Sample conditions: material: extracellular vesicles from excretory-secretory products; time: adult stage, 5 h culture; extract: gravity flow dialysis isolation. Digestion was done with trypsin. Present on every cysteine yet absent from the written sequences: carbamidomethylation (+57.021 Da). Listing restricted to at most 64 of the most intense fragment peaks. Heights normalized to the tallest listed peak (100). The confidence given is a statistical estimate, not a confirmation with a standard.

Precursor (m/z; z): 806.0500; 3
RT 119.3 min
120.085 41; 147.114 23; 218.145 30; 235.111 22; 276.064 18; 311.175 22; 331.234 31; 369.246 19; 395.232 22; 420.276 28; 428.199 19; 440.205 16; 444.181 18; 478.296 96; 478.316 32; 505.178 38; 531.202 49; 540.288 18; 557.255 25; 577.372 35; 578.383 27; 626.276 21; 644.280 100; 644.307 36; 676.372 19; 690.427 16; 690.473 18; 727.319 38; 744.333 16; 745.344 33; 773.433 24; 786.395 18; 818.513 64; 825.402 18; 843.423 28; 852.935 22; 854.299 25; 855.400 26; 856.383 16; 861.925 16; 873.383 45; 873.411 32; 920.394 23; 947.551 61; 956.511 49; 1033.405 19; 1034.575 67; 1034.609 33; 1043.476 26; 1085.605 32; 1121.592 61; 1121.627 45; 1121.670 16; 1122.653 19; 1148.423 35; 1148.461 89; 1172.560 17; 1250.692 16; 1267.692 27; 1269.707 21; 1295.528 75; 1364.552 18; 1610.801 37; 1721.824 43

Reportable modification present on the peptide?
No.

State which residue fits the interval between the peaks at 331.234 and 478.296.
The gap is 147.062, which matches phenylalanine (F), residue mass 147.068.

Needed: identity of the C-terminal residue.
Lysine (K)

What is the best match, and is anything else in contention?
SPCWLTQCDFSSEQLVFLAK
Match probability: 98%

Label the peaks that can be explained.
644.28	b5
478.30	y4
1148.46	b9
1295.53	b10
1034.58	y9
818.51	y7
947.55	y8
531.20	b4
1121.63	y10
873.38	b7
727.32	b6-H2O
577.37	y5
745.34	b6
331.23	y3
557.26	int(PCWL)
147.11	y1
626.28	b5-H2O
1033.41	b8
1364.55	b11-H2O
276.06	int(CD)
1250.69	y11-H2O
856.38	b7-NH3

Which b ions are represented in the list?
b4, b5, b6, b7, b8, b9 and b10.

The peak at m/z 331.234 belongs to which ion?
The annotation at m/z 331.234 is y3, which stands for the last 3 residues (LAK), charge 1+.

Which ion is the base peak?
What appears at m/z 644.280 is b5, namely the first 5 residues (SPCWL), charge 1+.

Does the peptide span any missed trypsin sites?
The peptide contains none.